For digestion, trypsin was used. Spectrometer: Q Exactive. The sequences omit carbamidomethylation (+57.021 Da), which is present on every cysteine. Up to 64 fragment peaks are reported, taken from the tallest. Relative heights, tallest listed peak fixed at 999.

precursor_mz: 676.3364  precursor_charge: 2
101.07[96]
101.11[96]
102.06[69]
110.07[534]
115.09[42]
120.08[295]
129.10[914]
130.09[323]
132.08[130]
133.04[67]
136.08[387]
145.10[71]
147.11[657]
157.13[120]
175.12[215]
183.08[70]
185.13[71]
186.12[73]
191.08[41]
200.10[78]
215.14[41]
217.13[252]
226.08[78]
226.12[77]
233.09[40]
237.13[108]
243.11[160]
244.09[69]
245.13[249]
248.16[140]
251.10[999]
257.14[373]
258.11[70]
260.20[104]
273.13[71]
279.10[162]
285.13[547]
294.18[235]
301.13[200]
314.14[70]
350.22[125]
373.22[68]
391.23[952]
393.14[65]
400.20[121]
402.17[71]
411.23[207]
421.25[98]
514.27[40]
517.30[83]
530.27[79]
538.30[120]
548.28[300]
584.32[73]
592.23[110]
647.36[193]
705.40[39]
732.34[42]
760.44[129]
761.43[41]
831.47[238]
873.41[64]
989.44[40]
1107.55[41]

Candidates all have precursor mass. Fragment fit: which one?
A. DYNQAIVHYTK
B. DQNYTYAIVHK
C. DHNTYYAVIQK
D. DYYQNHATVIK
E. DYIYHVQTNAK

Choice A, DYNQAIVHYTK. The number of matched b and y ions is 10 for A, 3 for B, 1 for C, 3 for D and 2 for E.

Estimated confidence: 99%
Ion assignments:
imm Q: 101.07
imm K: 101.11
imm H: 110.07
y1-H2O: 129.10
y1-NH3: 130.09
imm Y: 136.08
y1: 147.11
y2: 248.16
a2: 251.10
b2: 279.10
NQA internal: 314.14
IVH internal: 350.22
b3: 393.14
VHY internal: 400.20
HYT internal: 402.17
y3: 411.23
AIVH internal: 421.25
y4-H2O: 530.27
y4: 548.28
b5: 592.23
y5: 647.36
y6: 760.44
y7: 831.47